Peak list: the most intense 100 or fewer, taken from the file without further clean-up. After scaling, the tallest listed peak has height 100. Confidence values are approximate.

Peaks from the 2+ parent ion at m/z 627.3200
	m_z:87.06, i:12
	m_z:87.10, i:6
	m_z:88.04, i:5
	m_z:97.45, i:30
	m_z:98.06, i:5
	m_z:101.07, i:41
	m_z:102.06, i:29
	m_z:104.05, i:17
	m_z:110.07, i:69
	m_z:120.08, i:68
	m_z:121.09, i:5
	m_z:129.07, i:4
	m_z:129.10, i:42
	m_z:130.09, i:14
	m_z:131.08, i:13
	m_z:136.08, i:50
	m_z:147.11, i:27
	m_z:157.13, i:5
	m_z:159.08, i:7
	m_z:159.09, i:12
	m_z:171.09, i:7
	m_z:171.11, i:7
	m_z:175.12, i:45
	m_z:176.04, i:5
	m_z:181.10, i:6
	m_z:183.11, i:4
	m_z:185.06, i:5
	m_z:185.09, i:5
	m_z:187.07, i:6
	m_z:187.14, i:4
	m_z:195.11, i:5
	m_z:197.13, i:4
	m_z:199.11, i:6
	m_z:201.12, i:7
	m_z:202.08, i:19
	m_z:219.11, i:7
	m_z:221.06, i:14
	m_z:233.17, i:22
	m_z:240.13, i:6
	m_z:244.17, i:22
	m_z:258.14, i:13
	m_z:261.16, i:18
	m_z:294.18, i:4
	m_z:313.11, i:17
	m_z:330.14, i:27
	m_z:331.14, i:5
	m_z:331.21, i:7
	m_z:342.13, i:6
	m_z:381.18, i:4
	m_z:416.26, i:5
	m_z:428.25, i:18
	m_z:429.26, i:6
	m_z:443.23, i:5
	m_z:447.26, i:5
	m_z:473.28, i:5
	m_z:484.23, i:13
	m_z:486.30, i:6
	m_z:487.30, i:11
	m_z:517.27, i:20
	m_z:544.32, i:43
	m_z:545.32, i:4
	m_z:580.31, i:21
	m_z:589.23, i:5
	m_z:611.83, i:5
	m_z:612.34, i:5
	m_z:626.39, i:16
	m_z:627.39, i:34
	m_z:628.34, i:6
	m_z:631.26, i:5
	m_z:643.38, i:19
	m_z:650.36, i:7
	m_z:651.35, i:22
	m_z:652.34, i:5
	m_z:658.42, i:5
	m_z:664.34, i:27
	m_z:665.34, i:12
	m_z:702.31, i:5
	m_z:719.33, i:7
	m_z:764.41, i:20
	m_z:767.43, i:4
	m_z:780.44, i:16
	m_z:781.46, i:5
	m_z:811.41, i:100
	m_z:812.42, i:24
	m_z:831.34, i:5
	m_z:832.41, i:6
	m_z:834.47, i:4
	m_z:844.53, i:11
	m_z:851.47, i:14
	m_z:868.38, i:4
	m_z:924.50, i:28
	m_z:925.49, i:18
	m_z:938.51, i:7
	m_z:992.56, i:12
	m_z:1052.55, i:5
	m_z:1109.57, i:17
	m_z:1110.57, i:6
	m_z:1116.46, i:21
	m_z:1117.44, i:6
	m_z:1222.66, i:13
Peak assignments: 175.12 = y1 +R, 331.21 = y3 +VG, 517.27 = y5 +GE, 664.34 = y6 +F, 811.41 = y7 +F, 924.50 = y8 +I, 1052.55 = y9 +Q, 202.08 = b2 +SN, 330.14 = b3 +Q, 443.23 = b4 +I, 185.06 = b2-NH3, 313.11 = b3-NH3, 87.06 = imm N, 101.07 = imm Q, 102.06 = imm E, 120.08 = imm F, 121.09 = imm F isotope, 331.14 = b3 isotope, 665.34 = y6 isotope, 812.42 = y7 isotope
Sequences that fit:
* SNQIFFGEVGR - very strong
Modified residues: none
Mass error: +4.3 ppm
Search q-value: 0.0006
Neutral mass: 1252.625 Da
Residues the ladder does not order: S1-N2, G7-E8, V9-G10

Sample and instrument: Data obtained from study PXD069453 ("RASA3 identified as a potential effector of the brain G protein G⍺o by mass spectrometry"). Organism: Mus musculus. Whole brain lysate pretreated with GDP or GTPγS; anti-Gαo or control IgG crosslinked-bead IP; short SDS-PAGE gel plug, in-gel trypsin digestion; nanoACQUITY UPLC C18, Q Exactive Plus DDA HCD. The proteins underwent trypsin digestion. Acquired on Q Exactive Plus with HCD.